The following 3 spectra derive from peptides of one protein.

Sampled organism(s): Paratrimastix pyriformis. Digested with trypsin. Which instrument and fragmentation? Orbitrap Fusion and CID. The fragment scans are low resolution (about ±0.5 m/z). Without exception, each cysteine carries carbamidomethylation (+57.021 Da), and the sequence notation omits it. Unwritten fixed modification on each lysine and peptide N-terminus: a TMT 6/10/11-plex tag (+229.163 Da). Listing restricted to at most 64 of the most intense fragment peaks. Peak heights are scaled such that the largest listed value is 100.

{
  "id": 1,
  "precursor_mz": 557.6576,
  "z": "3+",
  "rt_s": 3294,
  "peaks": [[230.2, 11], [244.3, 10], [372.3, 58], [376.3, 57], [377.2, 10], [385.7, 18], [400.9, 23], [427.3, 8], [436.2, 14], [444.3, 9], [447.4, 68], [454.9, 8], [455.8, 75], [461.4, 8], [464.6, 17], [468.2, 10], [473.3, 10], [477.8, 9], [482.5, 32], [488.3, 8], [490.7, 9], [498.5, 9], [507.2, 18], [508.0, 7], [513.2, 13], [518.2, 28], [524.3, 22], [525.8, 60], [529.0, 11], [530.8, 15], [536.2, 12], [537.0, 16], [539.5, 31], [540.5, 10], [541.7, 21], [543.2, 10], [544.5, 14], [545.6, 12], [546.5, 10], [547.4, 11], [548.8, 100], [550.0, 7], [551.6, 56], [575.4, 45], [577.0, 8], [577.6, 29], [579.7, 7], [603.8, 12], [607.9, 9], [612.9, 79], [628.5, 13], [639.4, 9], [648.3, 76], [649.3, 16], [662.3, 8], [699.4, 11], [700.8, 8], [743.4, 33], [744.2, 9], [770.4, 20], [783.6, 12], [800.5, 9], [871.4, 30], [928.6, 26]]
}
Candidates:
1. QAGAAAATGPAGAAK: almost certain, 99%
What each peak is: 376.3 [y1], 447.4 [y2], 518.2 [y3], 575.4 [y4], 743.4 [y6], 372.3 [y6++], 800.5 [y7], 400.9 [y7++], 699.4 [b6], 770.4 [b7], 385.7 [b7++], 871.4 [b8], 436.2 [b8++], 928.6 [b9], 548.8 [b11++], 577.6 [b12++], 612.9 [b13++], 648.3 [b14++], 455.8 [b9-H2O++], 513.2 [b10++ or y10-H2O++], 628.5 [b5 or y5-H2O], 377.2 [y1 iso1], 744.2 [y6 iso1]

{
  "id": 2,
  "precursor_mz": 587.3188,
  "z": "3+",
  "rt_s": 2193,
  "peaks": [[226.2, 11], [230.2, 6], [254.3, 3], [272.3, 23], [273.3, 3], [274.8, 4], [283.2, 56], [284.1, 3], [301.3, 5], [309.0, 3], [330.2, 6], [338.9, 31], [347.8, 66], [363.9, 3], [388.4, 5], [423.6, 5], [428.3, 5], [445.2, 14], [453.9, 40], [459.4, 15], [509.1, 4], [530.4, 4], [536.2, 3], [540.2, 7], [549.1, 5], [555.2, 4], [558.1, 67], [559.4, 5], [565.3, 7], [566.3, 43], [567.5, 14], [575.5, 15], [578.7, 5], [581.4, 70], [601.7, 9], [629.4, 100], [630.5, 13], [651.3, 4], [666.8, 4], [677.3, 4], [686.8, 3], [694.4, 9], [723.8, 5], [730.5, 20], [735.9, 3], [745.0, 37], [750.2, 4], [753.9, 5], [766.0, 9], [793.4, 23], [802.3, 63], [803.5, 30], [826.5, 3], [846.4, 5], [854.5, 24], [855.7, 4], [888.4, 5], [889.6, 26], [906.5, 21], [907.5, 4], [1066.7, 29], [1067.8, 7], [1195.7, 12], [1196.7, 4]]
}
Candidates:
1. ASAVAPQPDEHRPR: almost certain, 99%
What each peak is: 272.3 [y2], 428.3 [y3], 565.3 [y4], 283.2 [y4++], 694.4 [y5], 347.8 [y5++], 906.5 [y7], 453.9 [y7++], 566.3 [y9++], 601.7 [y10++], 686.8 [y12++], 730.5 [y13++], 301.3 [b1], 388.4 [b2], 459.4 [b3], 629.4 [b5], 854.5 [b7], 1066.7 [b9], 1195.7 [b10], 666.8 [b11++], 745.0 [b12++], 793.4 [b13++], 254.3 [y2-H2O], 581.4 [precursor-H2O+++], 630.5 [b5 iso1], 855.7 [b7 iso1], 907.5 [y7 iso1], 1067.8 [b9 iso1], 1196.7 [b10 iso1]

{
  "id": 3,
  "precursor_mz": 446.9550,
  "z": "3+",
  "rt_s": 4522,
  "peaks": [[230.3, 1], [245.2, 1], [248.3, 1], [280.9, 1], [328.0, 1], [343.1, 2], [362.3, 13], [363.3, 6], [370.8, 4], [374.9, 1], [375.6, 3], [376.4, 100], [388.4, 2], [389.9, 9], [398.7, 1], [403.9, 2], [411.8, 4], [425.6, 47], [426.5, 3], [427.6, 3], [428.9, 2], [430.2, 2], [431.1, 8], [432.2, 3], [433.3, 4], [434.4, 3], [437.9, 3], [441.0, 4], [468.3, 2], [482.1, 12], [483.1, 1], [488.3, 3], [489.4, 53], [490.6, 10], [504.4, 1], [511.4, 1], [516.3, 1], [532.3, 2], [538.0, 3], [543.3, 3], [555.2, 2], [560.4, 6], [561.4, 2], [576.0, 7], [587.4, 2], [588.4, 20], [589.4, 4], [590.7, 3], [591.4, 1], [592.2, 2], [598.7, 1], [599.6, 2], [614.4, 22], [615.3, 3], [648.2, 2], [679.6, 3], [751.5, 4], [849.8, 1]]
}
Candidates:
1. EALAHVLK: almost certain, 99%
What each peak is: 489.4 [y2], 588.4 [y3], 430.2 [b2], 543.3 [b3], 614.4 [b4], 751.5 [b5], 425.6 [b6++], 389.9 [y5-H2O++], 376.4 [y1 or b5++], 482.1 [b7++ or y7-H2O++], 490.6 [y2 iso1], 589.4 [y3 iso1], 615.3 [b4 iso1]

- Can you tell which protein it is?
  DNA-directed RNA polymerase subunit (PAPYR_4329, A0ABQ8UK52).